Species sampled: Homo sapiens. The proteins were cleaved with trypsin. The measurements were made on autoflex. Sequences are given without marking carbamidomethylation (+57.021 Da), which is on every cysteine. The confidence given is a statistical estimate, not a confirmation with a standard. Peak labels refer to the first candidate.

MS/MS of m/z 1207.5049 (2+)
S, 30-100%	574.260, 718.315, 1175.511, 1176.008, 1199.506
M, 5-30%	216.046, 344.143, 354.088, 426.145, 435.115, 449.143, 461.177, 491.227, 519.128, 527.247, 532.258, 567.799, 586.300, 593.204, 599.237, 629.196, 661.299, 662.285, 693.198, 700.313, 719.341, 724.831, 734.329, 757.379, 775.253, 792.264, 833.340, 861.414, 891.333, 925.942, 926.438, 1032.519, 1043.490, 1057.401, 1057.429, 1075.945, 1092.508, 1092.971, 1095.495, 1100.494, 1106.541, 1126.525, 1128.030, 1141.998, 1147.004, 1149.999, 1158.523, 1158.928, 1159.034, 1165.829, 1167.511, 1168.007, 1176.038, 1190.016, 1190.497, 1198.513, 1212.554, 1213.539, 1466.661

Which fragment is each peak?
435.12 = b4, 461.18 = y3, 574.26 = y4, 661.30 = y5, 693.20 = b6, 700.31 = y6-H2O, 718.32 = y6, 724.83 = y13-H2O 2+, 792.26 = b7, 833.34 = y7, 861.41 = y16 2+, 891.33 = b8, 925.94 = y17 2+, 926.44 = y17 2+ isotope, 1043.49 = y9, 1100.49 = y10, 1150.00 = y21 2+, 1158.52 = p-H3PO4 2+, 1159.03 = p-H3PO4 2+ isotope, 1175.51 = p-CH4SO 2+, 1176.01 = p-CH4SO 2+ isotope, 1198.51 = p-H2O 2+, 1466.66 = y13

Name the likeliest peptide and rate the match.
1. DDGM[+15.9949]EEVVGHTQGPLDGSLY[+79.9663]AK - 99%

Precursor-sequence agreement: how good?
Against the calculated m/z of 1207.5145, the error is -8.0 ppm.